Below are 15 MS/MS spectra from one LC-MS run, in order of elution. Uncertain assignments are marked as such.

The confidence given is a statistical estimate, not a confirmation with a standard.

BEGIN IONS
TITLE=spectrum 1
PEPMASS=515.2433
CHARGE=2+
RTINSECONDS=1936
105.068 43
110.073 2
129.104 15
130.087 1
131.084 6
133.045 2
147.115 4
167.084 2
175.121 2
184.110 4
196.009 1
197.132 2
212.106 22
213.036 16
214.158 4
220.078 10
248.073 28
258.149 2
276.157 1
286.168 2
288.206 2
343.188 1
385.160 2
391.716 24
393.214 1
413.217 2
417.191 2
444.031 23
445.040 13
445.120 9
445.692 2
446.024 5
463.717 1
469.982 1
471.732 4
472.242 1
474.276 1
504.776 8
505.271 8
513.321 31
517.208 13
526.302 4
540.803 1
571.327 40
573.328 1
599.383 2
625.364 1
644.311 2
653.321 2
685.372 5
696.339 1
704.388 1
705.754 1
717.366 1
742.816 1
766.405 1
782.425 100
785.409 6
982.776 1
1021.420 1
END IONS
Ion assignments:
175.121 → y1 +R
288.206 → y2 +I
474.276 → y4 +GE
571.327 → y5 +P
286.168 → y5 2+
685.372 → y6 +N
343.188 → y6 2+
782.425 → y7 +P
391.716 → y7 2+
471.732 → y8 2+ +C[Carbamidomethyl]
248.073 → b2 +SC[Carbamidomethyl]
220.078 → a2
184.110 → PN-CO internal
212.106 → PN internal
133.045 → immonium C(cam)
Top hit: SC[Carbamidomethyl]PNPGEIR - confident
Cleavages seen: 7 of 8
Order not fixed by the main ion series: G6-E7

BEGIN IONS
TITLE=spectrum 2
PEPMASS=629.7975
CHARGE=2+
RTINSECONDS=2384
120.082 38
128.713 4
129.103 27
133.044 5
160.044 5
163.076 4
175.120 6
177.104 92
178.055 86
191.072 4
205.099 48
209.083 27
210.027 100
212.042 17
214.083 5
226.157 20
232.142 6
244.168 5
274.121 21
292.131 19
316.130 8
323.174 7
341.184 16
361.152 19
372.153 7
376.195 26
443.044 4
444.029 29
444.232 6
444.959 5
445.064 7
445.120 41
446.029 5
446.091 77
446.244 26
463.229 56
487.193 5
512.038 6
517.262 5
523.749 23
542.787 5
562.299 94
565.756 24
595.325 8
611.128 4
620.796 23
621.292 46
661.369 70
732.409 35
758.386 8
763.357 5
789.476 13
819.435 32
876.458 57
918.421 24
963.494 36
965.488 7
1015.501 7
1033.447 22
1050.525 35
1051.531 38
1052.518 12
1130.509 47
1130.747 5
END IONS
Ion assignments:
175.120 → y1 +R
232.142 → y2 +G
595.325 → y5 +YSI
758.386 → y6 +Y
918.421 → y7 +C[Carbamidomethyl]
1033.447 → y8 +D
1130.509 → y9 +P
565.756 → y9 2+
226.157 → b2 +KP
341.184 → b3 +D
323.174 → b3-H2O
620.796 → precursor-H2O 2+
621.292 → precursor-NH3 2+
133.044 → immonium C(cam)
Top hit: KPDC[Carbamidomethyl]YYSIGR - confident
Cleavages seen: 7 of 9
Order not fixed by the main ion series: Y6-I8

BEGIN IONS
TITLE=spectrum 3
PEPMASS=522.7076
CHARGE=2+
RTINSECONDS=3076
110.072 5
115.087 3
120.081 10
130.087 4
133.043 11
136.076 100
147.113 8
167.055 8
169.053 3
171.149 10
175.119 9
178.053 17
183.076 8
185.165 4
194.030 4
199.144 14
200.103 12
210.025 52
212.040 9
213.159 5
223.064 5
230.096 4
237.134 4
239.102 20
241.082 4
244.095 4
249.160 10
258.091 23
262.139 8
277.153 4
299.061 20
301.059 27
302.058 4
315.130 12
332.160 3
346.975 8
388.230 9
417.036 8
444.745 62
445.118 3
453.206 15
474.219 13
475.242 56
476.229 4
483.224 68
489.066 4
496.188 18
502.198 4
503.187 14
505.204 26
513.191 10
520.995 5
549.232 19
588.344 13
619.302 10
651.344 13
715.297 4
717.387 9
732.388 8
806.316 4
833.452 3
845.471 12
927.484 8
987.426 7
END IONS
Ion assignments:
239.102 → y2 +YG
496.188 → y4 +PC[Carbamidomethyl]
200.103 → b2 +AQ
315.130 → b3 +D
549.232 → b5 +FS
806.316 → b7 +PC[Carbamidomethyl]
183.076 → b2-NH3
332.160 → FSP internal
120.081 → immonium F
133.043 → immonium C(cam)
136.076 → immonium Y
Top hit: AQDFSPC[Carbamidomethyl]YG - confident
Cleavages seen: 4 of 8
Order not fixed by the main ion series: A1-Q2, F4-S5, P6-C7, Y8-G9

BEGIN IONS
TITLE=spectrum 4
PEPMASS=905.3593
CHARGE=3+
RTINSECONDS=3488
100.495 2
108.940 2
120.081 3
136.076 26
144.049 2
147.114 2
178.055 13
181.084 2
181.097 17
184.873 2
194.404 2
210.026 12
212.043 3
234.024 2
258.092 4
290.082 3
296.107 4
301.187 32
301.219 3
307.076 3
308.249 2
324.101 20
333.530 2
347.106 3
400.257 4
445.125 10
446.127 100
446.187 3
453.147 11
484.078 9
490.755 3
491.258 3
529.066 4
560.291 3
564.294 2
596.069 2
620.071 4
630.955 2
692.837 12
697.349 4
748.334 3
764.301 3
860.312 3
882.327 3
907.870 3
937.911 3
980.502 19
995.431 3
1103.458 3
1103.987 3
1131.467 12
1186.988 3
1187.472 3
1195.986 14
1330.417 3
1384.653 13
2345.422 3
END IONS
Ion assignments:
147.114 → y1 +K
301.187 → y3 +PG
400.257 → y4 +V
560.291 → y5 +C[Carbamidomethyl]
697.349 → y6 +H
980.502 → y9 +PSV
490.755 → y9 2+
564.294 → y10 2+ +F
1384.653 → y12 +PC[Carbamidomethyl]
692.837 → y12 2+
1131.467 → y20 2+
1195.986 → y21 2+ +E
324.101 → b2 +YC[Carbamidomethyl]
453.147 → b3 +E
1330.417 → b11
748.334 → y13-H2O 2+
1186.988 → y21-H2O 2+
1187.472 → y21-NH3 2+
296.107 → a2
258.092 → PC[Carbamidomethyl] internal
290.082 → C[Carbamidomethyl]E internal
347.106 → C[Carbamidomethyl]EG internal
120.081 → immonium F
136.076 → immonium Y
491.258 → y9 2+ iso1
Top hit: YC[Carbamidomethyl]EGSEDAC[Carbamidomethyl]EEPC[Carbamidomethyl]FPSVHC[Carbamidomethyl]VPGK - probable
Cleavages seen: 10 of 22
Order not fixed by the main ion series: Y1-C2, G4-E11, P12-C13, P15-V17, P21-G22

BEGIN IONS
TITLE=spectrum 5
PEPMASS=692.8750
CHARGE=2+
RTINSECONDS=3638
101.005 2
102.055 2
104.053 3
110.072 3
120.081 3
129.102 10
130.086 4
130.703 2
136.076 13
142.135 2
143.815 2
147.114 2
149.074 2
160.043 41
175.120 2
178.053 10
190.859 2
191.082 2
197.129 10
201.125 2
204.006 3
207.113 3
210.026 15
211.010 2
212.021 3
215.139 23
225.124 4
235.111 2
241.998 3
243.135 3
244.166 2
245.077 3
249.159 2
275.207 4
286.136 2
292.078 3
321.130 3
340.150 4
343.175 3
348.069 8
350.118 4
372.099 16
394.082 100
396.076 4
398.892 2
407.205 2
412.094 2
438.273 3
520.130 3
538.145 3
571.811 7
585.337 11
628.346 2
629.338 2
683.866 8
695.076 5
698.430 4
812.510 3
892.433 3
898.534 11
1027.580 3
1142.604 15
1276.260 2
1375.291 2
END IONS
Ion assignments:
147.114 → y1 +K
275.207 → y2 +K
438.273 → y3 +Y
585.337 → y4 +F
698.430 → y5 +I
898.534 → y7 +SL
1027.580 → y8 +E
1142.604 → y9 +D
571.811 → y9 2+
628.346 → y10 2+ +I
243.135 → b2 +EI
129.102 → y1-H2O
130.086 → y1-NH3
225.124 → b2-H2O
340.150 → b3-H2O
102.055 → a1
215.139 → a2
683.866 → precursor-H2O 2+
120.081 → immonium F
136.076 → immonium Y
Top hit: EIDESLIFYKK - confident
Cleavages seen: 9 of 10
Order not fixed by the main ion series: S5-L6

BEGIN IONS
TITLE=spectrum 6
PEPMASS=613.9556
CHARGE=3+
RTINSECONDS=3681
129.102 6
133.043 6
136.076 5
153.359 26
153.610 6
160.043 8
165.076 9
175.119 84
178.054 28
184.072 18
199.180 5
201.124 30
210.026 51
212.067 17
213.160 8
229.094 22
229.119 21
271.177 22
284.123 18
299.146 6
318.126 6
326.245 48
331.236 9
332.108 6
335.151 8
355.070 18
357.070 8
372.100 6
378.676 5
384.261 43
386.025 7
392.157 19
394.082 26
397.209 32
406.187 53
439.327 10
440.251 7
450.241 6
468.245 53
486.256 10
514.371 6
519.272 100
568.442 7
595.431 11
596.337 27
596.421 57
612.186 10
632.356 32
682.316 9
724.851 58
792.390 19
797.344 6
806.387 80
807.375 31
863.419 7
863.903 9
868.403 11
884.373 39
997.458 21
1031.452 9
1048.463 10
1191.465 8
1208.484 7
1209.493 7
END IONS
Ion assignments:
175.119 → y1 +R
335.151 → y2 +C[Carbamidomethyl]
406.187 → y3 +A
519.272 → y4 +L
632.356 → y5 +I
792.390 → y6 +C[Carbamidomethyl]
724.851 → y11 2+
806.387 → y12 2+ +Y
863.419 → y13 2+ +N
229.094 → b2 +NN
392.157 → b3 +Y
1048.463 → b8
1208.484 → b9 +C[Carbamidomethyl]
318.126 → y2-NH3
212.067 → b2-NH3
1031.452 → b8-NH3
1191.465 → b9-NH3
133.043 → immonium C(cam)
136.076 → immonium Y
1209.493 → b9 iso1
Top hit: NNYLREEEC[Carbamidomethyl]ILAC[Carbamidomethyl]R - confident
Cleavages seen: 9 of 13
Order not fixed by the main ion series: L4-E8
Probably mixed in: DIISDTSGDFR (2+, m/z 613.29): b2 229.119, y6 682.316, y7 797.344, y8 884.373, y9 997.458

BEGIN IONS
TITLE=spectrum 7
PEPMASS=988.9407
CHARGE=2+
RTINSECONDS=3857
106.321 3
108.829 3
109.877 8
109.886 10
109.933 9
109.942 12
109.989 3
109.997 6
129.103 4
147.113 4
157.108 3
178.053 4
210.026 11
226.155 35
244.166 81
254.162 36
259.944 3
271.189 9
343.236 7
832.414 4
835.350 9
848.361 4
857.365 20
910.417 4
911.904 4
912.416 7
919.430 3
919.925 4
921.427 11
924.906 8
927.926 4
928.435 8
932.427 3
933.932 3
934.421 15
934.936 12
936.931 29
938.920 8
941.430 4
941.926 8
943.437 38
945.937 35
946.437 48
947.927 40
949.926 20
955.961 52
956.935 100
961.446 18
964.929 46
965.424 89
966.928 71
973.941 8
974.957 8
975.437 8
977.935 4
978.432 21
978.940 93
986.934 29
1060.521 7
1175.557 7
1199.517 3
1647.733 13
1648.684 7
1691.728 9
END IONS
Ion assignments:
147.113 → y1 +K
244.166 → y2 +P
1060.521 → y9
1175.557 → y10 +D
1691.728 → y14
129.103 → y1-H2O
226.155 → y2-H2O
Top hit: REEEEEDAFEDEKPPK - likely

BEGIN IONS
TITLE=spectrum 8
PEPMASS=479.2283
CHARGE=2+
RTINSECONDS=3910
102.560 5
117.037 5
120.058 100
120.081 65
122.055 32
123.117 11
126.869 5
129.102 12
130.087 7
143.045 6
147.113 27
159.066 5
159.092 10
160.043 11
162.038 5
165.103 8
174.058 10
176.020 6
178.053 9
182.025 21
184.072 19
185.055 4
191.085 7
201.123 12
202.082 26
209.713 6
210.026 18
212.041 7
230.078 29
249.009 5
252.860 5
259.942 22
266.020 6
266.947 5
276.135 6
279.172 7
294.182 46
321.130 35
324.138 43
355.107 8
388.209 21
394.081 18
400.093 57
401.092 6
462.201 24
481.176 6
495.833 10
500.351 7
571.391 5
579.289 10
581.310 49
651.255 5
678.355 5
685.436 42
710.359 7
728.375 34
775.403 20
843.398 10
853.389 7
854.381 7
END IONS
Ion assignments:
147.113 → y1 +K
294.182 → y2 +F
581.310 → y4 +TW
728.375 → y5 +F
843.398 → y6 +D
230.078 → b2 +ND
129.102 → y1-H2O
130.087 → y1-NH3
202.082 → a2
120.081 → immonium F
159.092 → immonium W
Top hit: NDFTWFK - confident
Cleavages seen: 5 of 6
Order not fixed by the main ion series: T4-W5

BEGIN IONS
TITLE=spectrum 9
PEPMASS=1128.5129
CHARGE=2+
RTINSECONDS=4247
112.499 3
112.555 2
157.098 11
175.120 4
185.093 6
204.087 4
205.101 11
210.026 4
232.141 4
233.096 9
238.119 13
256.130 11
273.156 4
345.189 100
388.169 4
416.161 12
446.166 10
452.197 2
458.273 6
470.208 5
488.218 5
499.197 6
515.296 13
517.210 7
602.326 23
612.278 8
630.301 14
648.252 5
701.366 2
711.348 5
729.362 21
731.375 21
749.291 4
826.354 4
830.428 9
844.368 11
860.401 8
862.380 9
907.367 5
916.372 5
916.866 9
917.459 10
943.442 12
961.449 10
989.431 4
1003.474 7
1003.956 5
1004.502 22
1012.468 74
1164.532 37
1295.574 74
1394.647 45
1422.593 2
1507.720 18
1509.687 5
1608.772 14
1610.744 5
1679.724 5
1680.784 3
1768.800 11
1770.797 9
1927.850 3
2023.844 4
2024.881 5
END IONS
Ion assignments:
175.120 → y1 +R
232.141 → y2 +G
345.189 → y3 +P[Oxidation]
458.273 → y4 +L
515.296 → y5 +G
602.326 → y6 +S
731.375 → y7 +E
1004.502 → y10 +SSV
1164.532 → y11 +C[Carbamidomethyl]
1295.574 → y12 +M
1394.647 → y13 +V
1507.720 → y14 +L
1608.772 → y15 +T
1768.800 → y16 +C[Carbamidomethyl]
1012.468 → y19 2+ +PSA
233.096 → b2 +TM
488.218 → b5 +PSA
648.252 → b6 +C[Carbamidomethyl]
749.291 → b7 +T
862.380 → b8 +L
961.449 → b9 +V
2024.881 → b19
1003.956 → y19-NH3 2+
470.208 → b5-H2O
844.368 → b8-H2O
943.442 → b9-H2O
205.101 → a2
157.098 → PS-CO internal
185.093 → PS internal
238.119 → PSA-H2O internal
256.130 → PSA internal
416.161 → PSAC[Carbamidomethyl] internal
517.210 → PSAC[Carbamidomethyl]T internal
Top hit: TMPSAC[Carbamidomethyl]TLVMC[Carbamidomethyl]SSVESGLP[Oxidation]GR - confident
Cleavages seen: 15 of 20
Order not fixed by the main ion series: T1-M2, P3-A5, S12-V14

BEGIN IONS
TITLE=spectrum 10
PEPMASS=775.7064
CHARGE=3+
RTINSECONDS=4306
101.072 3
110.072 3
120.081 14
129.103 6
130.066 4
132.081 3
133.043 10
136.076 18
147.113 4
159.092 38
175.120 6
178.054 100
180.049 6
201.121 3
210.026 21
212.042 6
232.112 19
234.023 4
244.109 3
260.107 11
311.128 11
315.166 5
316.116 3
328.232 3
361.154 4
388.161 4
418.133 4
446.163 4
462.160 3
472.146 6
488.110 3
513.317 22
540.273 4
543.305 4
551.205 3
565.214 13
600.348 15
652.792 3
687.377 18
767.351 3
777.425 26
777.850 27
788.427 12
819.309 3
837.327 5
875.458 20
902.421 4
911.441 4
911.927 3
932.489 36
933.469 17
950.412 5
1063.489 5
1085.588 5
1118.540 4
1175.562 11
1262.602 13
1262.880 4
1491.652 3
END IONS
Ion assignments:
175.120 → y1 +R
513.317 → y4 +PQL
600.348 → y5 +S
687.377 → y6 +S
788.427 → y7 +T
875.458 → y8 +S
932.489 → y9 +G
1118.540 → y10 +W
1175.562 → y11 +G
1262.602 → y12 +S
260.107 → b2 +C[Carbamidomethyl]V
361.154 → b3 +T
837.327 → b8
950.412 → b9 +L
1063.489 → b10 +I
819.309 → b8-H2O
133.043 → a1
232.112 → a2
244.109 → GW internal
388.161 → SGWG internal
101.072 → immonium Q
159.092 → immonium W
Top hit: C[Carbamidomethyl]VTAGTSC[Carbamidomethyl]LISGWGSTSSPQLR - confident
Cleavages seen: 14 of 21
Order not fixed by the main ion series: C1-V2, A4-C8, P19-L21

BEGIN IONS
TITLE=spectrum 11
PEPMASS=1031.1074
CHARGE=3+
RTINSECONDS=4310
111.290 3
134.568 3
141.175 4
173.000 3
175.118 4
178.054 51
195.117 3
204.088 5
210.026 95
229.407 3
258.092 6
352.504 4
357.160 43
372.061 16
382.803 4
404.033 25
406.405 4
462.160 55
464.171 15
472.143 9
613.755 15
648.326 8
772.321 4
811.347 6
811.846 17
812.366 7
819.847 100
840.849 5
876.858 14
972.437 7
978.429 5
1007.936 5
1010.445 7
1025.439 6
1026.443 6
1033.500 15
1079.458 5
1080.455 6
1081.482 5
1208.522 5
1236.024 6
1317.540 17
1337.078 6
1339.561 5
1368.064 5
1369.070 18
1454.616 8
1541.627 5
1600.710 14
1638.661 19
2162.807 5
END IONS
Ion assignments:
175.118 → y1 +R
648.326 → y5
1541.627 → y12
1638.661 → y13 +P
819.847 → y13 2+
876.858 → y14 2+ +N
1236.024 → y20 2+
1317.540 → y21 2+ +Y
1368.064 → y22 2+ +T
258.092 → b2 +C[Carbamidomethyl]P
357.160 → b3 +V
1079.458 → b9
1339.561 → b11 +M[Oxidation]L
811.347 → y13-NH3 2+
1025.439 → precursor-NH3 3+
1080.455 → b9 iso1
Top hit: C[Carbamidomethyl]PVTYGQC[Carbamidomethyl]LM[Oxidation]LNPPNFC[Carbamidomethyl]EMDGQC[Carbamidomethyl]KR - probable
Cleavages seen: 10 of 24
Order not fixed by the main ion series: C1-P2, G6-L9, M10-L11, P14-D20, G21-K24

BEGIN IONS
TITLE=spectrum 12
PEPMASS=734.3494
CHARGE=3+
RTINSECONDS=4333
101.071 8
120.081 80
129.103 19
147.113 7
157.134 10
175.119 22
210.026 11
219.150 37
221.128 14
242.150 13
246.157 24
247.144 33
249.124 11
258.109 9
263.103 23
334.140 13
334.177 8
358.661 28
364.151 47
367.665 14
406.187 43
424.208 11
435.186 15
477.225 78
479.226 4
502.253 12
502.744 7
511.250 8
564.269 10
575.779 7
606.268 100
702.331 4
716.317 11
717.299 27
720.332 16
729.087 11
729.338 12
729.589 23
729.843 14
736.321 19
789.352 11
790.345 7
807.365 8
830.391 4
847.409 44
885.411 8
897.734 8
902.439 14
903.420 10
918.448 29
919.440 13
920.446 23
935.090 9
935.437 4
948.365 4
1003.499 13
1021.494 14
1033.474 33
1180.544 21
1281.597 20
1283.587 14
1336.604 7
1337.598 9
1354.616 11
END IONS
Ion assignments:
175.119 → y1 +R
246.157 → y2 +A
406.187 → y3 +C[Carbamidomethyl]
477.225 → y4 +A
606.268 → y5 +E
367.665 → y6 2+ +Q
847.409 → y7 +I
424.208 → y7 2+
918.448 → y8 +A
1033.474 → y9 +D
1180.544 → y10 +F
1281.597 → y11 +T
247.144 → b2 +VF
334.177 → b3 +S
720.332 → b7
807.365 → b8 +S
920.446 → b9 +I
1021.494 → b10 +T
1283.587 → b12 +FD
716.317 → y6-H2O
717.299 → y6-NH3
358.661 → y6-H2O 2+
830.391 → y7-NH3
789.352 → b8-H2O
790.345 → b8-NH3
902.439 → b9-H2O
903.420 → b9-NH3
1337.598 → b13-NH3
219.150 → a2
221.128 → TF-CO internal
242.150 → IQ internal
249.124 → TF internal
258.109 → QE internal
263.103 → FD internal
334.140 → FDA internal
364.151 → TFD internal
435.186 → TFDA internal
101.071 → immonium Q
120.081 → immonium F
Top hit: VFSSNGQSITFDAIQEAC[Carbamidomethyl]AR - confident
Cleavages seen: 15 of 19
Order not fixed by the main ion series: V1-F2, S4-Q7

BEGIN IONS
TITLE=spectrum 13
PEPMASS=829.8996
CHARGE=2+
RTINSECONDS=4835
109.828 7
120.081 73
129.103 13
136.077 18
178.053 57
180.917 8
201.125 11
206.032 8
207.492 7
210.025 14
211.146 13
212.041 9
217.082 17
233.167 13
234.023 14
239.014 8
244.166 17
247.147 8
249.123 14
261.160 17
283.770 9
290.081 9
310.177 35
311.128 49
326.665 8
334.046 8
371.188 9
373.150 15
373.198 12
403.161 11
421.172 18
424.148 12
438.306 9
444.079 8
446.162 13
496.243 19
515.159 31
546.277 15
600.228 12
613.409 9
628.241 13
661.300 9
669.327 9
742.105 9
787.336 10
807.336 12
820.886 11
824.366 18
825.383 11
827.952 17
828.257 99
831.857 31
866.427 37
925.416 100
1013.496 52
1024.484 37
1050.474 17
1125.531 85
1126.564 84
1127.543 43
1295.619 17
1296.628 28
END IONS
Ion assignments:
546.277 → y4
661.300 → y5 +D
824.366 → y6 +Y
925.416 → y7 +T
1024.484 → y8 +V
1125.531 → y9 +T
217.082 → b2 +TD
421.172 → b4 +FG
807.336 → y6-NH3
403.161 → b4-H2O
820.886 → precursor-H2O 2+
120.081 → immonium F
136.077 → immonium Y
Top hit: TDFGLTVTYDWNAR - probable
Cleavages seen: 8 of 13
Order not fixed by the main ion series: T1-D2, F3-G4, W11-R14

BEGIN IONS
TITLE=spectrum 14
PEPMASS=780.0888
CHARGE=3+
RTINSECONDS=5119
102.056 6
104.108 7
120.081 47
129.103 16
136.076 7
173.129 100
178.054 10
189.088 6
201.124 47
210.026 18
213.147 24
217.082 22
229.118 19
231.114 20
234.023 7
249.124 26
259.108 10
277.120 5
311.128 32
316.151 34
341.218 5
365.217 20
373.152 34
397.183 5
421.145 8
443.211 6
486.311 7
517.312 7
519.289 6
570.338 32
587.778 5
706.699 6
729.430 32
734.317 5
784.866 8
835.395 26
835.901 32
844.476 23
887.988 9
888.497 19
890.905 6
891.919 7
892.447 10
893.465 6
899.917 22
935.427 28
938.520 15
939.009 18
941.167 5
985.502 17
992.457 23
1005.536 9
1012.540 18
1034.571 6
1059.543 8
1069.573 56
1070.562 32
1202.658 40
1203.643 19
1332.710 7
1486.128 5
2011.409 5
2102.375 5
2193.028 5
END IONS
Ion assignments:
519.289 → y5
729.430 → y7 +PL
365.217 → y7 2+
1034.571 → y10 +TGF
1202.658 → y12 +PA
844.476 → y16 2+
887.988 → y17 2+ +S
938.520 → y18 2+ +T
1069.573 → y20 2+ +DF
201.124 → b2 +TV
316.151 → b3 +D
939.009 → b18 2+
173.129 → a2
486.311 → PLFK internal
120.081 → immonium F
888.497 → y17 2+ iso1
Top hit: TVDFTSPLFKPATGFPLGSSLR - probable
Cleavages seen: 10 of 21
Order not fixed by the main ion series: T1-V2, P7-K10, P11-A12, T13-F15, P16-L17, S19-R22

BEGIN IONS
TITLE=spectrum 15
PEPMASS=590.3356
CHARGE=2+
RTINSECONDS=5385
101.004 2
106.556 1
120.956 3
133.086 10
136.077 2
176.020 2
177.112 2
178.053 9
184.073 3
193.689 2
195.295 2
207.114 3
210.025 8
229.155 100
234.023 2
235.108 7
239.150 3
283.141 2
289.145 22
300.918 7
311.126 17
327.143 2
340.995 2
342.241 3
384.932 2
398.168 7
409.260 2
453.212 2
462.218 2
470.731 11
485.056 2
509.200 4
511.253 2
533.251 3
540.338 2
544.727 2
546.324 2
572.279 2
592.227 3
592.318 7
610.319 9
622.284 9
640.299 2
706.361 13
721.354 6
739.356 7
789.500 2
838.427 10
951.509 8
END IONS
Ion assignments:
235.108 → b2 +FS
398.168 → b3 +Y
511.253 → b4 +L
207.114 → a2
136.077 → immonium Y
Top hit: FSYLTKHKR - possible

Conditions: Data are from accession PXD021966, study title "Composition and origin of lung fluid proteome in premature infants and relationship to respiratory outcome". Species: Homo sapiens. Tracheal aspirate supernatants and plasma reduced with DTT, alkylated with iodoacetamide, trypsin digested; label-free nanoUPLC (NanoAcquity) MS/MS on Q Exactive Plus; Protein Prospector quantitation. Recorded for this sample: material: tracheal aspirate; clinical group: intubated premature infant with lung injury. Protease used: trypsin. MS/MS fragmentation: HCD.